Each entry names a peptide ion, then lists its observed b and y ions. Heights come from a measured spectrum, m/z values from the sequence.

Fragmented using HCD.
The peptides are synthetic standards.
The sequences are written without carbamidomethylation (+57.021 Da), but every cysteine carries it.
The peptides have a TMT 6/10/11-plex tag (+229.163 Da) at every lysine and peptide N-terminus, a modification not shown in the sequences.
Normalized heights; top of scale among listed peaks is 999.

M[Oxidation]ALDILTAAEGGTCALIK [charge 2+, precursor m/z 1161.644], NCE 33
376.276 999 y1+
377.206 159 b1+
448.243 79 b2+
489.360 428 y2+
561.327 143 b3+
602.444 174 y3+
673.481 111 y4+
676.354 365 b4+
789.438 270 b5+
833.512 79 y5+
902.522 238 b6+
991.581 143 y7+
1003.570 190 b7+
1048.602 317 y8+
1074.607 127 b8+
1177.645 222 y9+
1248.682 206 y10+
1319.719 254 y11+
1420.767 238 y12+
1533.851 190 y13+
1646.935 79 y14+

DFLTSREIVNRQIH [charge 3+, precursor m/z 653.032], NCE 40
156.077 999 y1+
269.161 80 y2+
334.185 10 y5++
345.197 300 b1+
397.219 10 y3+
440.262 10 y7++
475.269 90 b6++
492.266 210 b2+
539.790 80 b7++
553.320 30 y4+
582.833 20 y9++
596.332 70 b8++
605.350 180 b3+
645.866 70 b9++
667.363 30 y5+
702.888 80 b10++
706.397 70 b4+
733.415 20 y12++
766.432 60 y6+
780.938 60 b11++
793.429 30 b5+
806.950 90 y13++
879.516 70 y7+
1008.559 40 y8+

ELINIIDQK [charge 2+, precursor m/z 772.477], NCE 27
359.213 220 b1+
376.276 220 y1+
472.297 160 b2+
504.334 999 y2+
585.381 310 b3+
619.361 260 y3+
699.424 130 b4+
732.445 310 y4+
812.508 210 b5+
845.529 60 y5+
925.592 140 b6+
959.572 280 y6+
1040.619 669 b7+
1072.656 110 y7+
1168.677 60 b8+
1185.740 80 y8+

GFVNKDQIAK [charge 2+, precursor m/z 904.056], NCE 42
287.192 470 b1+
376.276 999 y1+
434.260 659 b2+
447.313 539 y2+
533.328 340 b3+
560.332 270 b6++
624.361 170 b7++
647.371 220 b4+
687.429 70 y8++
688.456 420 y4+
803.482 170 y5+
1004.629 110 b5+
1119.656 599 b6+
1247.715 280 b7+

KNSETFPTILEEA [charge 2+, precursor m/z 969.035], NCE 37
219.098 20 y2+
348.140 10 y3+
583.335 999 b6++
587.428 110 b1+
631.861 220 b7++
682.385 819 b8++
701.471 50 b2+
738.927 140 b9++
788.503 30 b3+
795.469 50 b10++
859.990 20 b11++
917.546 150 b4+
1018.593 180 b5+
1165.662 210 b6+
1262.714 10 b7+
1363.762 50 b8+
1476.846 20 b9+

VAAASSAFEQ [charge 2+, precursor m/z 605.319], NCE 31
147.076 959 y1+
276.119 160 y2+
329.239 80 b1+
400.276 100 b2+
423.187 50 y3+
471.313 150 b3+
542.350 300 b4+
629.382 200 b5+
716.414 370 b6+
787.451 999 b7+
934.520 470 b8+
1063.562 390 b9+